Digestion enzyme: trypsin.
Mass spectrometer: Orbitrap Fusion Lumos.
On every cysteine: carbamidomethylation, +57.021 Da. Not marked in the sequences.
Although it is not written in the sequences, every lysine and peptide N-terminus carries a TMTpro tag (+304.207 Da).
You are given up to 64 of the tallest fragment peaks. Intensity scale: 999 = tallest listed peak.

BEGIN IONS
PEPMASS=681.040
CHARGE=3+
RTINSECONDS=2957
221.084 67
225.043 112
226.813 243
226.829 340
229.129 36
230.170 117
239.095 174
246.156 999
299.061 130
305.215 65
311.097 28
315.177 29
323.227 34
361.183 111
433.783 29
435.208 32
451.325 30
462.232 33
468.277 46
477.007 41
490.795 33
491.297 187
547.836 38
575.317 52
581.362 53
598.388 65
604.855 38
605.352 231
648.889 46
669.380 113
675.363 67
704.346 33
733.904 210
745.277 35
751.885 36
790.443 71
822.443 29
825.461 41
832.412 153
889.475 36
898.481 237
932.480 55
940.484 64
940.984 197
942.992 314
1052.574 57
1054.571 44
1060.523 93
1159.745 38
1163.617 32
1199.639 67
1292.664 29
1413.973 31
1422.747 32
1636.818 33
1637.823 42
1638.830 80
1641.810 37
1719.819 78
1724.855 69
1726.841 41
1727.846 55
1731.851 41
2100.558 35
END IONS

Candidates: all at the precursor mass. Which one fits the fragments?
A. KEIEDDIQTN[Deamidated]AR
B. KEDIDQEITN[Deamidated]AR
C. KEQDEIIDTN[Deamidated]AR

B, that is, KEDIDQEITN[Deamidated]AR. Matched fragment ions of the b and y series: 6 for A, 14 for B and 7 for C.

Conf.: 99%
Peaks accounted for:
229.13 y(2)-17
246.16 y(2)
305.22 tag ion
361.18 y(3)
433.78 b(2)^2
462.23 y(4)
491.30 b(3)^2
547.84 b(4)^2
575.32 y(5)
605.35 b(5)^2
669.38 b(6)^2
675.36 prec-17^3
733.90 b(7)^2
790.44 b(8)^2
832.41 y(7)
889.48 b(10)-18^2
898.48 b(10)^2
1060.52 y(9)